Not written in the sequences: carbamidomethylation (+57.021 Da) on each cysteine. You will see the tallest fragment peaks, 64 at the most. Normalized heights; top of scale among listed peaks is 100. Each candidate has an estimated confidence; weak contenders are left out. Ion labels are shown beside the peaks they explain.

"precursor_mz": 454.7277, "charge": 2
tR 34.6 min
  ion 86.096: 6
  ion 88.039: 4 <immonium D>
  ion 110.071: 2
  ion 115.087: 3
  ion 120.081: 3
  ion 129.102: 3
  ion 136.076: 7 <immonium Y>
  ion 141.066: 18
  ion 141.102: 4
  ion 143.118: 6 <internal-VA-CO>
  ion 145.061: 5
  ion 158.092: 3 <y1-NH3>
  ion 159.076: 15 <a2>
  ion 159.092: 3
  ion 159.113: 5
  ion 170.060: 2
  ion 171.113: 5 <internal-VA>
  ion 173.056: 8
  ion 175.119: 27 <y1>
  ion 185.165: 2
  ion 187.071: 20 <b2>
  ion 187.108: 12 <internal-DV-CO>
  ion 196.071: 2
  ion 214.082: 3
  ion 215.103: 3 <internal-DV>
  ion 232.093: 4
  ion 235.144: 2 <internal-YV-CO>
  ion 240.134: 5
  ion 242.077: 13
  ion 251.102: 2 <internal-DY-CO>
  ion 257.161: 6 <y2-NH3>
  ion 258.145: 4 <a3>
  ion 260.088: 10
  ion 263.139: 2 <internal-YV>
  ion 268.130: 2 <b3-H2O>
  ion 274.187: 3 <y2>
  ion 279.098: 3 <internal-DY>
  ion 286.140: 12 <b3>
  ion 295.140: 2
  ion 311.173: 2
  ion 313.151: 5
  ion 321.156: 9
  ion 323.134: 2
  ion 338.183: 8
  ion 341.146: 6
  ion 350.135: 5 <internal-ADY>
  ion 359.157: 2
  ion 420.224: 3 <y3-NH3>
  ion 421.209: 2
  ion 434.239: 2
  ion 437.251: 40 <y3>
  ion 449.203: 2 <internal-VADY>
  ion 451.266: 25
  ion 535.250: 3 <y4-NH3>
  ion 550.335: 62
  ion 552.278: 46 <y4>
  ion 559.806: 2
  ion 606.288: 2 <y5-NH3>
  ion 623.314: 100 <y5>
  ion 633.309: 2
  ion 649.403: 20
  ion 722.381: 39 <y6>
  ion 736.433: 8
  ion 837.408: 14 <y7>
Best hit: ADVADYVR
Confidence: near certain, 99%
Elemental formula: C39H61N11O14
Monoisotopic mass: 907.4399 Da
Precursor error: +1.0 ppm
Share of listed intensity explained: 60%
Bond coverage: 7 of 7
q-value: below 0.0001
Protein's organism: Toxoplasma gondii
Order not fixed by the main ion series: none
Likely also present: DGSVVIYR, 2+, precursor 454.75. Ions: b2 173.056, b3 260.088, y2 338.183, b4 359.157, y3 451.266, y4 550.335, y5 649.403, y6 736.433

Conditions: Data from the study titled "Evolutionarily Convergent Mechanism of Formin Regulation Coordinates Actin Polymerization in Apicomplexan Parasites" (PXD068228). The biological material was derived from Toxoplasma gondii ME49. The sample: strain: ME49; extract: in-gel tryptic digest. Cleavage enzyme: trypsin. Instrument: Orbitrap Eclipse.